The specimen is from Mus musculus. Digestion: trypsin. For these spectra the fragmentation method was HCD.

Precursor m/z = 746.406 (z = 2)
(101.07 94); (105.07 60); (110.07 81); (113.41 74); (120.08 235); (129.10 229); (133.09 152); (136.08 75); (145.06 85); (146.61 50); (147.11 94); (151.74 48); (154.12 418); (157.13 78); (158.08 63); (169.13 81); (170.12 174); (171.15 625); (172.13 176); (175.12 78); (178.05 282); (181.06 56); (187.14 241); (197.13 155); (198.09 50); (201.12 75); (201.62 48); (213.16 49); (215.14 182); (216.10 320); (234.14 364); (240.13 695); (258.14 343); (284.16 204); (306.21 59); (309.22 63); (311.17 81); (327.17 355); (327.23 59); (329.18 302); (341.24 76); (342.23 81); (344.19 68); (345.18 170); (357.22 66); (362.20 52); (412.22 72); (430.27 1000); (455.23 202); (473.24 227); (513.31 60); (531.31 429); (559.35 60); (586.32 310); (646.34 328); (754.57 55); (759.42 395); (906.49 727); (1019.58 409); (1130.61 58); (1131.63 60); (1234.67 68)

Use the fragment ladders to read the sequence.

For precursor m/z 746.406 and charge 2+: neutral mass 1490.797 Da.

y ladder, read from the C-terminal end, beginning with water plus a proton (19.018):
y1 147.11: +128.09 = K
y2 234.14: +87.03 = S
y4 430.27: +196.13 = a gap that may be P + V (this step gives no order)
y5 531.31: +101.04 = T
y6 646.34: +115.03 = D
y7 759.42: +113.08 = L/I
y8 906.49: +147.07 = F
y9 1019.58: +113.09 = L/I
y11 1234.67: +215.09 = a gap that may be N + T, or Q + S (this step gives no order)
Whole peptide (MH+) minus the last y ion: 257.13 = a gap that may be A + W, or E + K, or R + T (this step gives no order)

b fragments, read from the N-terminus, starting with one proton (1.007):
b? 145.06: +144.05 = a gap that may be G + S (this step gives no order)
b? 258.14: +113.08 = L/I
b? 345.18: +87.04 = S
b? 473.24: +128.06 = Q
b? 586.32: +113.08 = L/I

These singly charged ions give only part of the sequence: {144.05}LSQLFLDT{196.13}SK. L = Leu or Ile.

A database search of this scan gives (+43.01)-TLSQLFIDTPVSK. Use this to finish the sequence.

The gap of 144.05 is (+43.01)-T, calculated 144.053.
The gap of 196.13 is PV, calculated 196.121.
Its calculated mass is 1490.798 Da, and the precursor gives 1490.797.

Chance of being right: 90%
Peak identities:
- y4+, 430.27
- y8+, 906.49
- b2-H2O+, 240.13
- y5+, 531.31
- y9+, 1019.58
- y7+, 759.42
- y2+, 234.14
- b3-H2O+, 327.17
- b2+, 258.14
- y6+, 646.34
- int. SQ, 216.10
- b5+, 586.32
- int. LSQ, 329.18
- F immonium, 120.08
- y1-H2O+, 129.10
- b4+, 473.24
- int. PVS, 284.16
- b4-H2O+, 455.23
- b3+, 345.18
- int. PV, 197.13
- Q immonium, 101.07
- y1+, 147.11
- b1+, 145.06
- int. PV-CO, 169.13
- int. LSQ-H2O, 311.17
- int. LS, 201.12
- y11+, 1234.67
- y5-H2O+, 513.31
- y10-NH3+ isotope, 1131.63
- y10-NH3+, 1130.61
- int. SQ-H2O, 198.09